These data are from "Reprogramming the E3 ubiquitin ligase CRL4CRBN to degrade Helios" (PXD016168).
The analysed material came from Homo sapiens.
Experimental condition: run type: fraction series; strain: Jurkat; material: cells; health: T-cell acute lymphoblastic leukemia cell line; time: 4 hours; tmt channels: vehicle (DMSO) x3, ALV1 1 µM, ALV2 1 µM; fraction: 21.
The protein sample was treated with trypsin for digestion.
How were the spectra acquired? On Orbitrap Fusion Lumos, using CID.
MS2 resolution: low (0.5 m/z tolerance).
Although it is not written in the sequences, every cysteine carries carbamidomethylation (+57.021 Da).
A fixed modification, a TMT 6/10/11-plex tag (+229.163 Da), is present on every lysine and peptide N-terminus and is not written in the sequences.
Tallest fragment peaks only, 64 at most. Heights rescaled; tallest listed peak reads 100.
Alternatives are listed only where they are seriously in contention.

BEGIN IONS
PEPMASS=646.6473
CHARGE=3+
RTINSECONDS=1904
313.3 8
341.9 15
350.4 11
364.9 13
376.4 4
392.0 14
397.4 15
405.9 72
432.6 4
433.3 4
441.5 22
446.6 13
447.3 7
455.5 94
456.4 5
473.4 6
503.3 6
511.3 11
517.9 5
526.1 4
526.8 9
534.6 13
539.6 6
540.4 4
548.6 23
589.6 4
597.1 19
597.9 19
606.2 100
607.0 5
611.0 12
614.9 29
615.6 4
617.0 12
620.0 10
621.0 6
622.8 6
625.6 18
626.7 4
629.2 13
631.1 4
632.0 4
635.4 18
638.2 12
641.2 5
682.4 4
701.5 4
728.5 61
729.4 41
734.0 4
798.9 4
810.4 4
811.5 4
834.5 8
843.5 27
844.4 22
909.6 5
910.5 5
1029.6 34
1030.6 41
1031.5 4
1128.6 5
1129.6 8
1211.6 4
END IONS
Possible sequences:
1. GSHNGQVWDPQCAPR	99%
Modified residues: only the fixed ones
Elemental formula: C79[13C]4H125N26[15N]O25S
Monoisotopic mass: 1936.9165 Da
Backbone bonds with an ion: 8 of 14
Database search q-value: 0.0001
Source protein: Lysine-specific demethylase 2A (KDM2A, Q9Y2K7)
Position in protein: 432-446
Species: Homo sapiens
Order not shown by the fragments: G1-H3, P10-Q11, C12-R15
Labelled peaks:
313.3  b_4 2+
341.9  b_5 2+
364.9  y_6 2+
405.9  b_6 2+
455.5  b_7 2+
503.3  y_4
511.3  b_3
548.6  b_8 2+
597.1  b_9-H2O 2+
606.2  b_9 2+
620.0  y_10-H2O 2+
625.6  b_4
626.7  b_4 13C
629.2  y_10 2+
682.4  b_5
728.5  y_6
810.4  b_6
843.5  y_7
909.6  b_7
1029.6  y_8
1128.6  y_9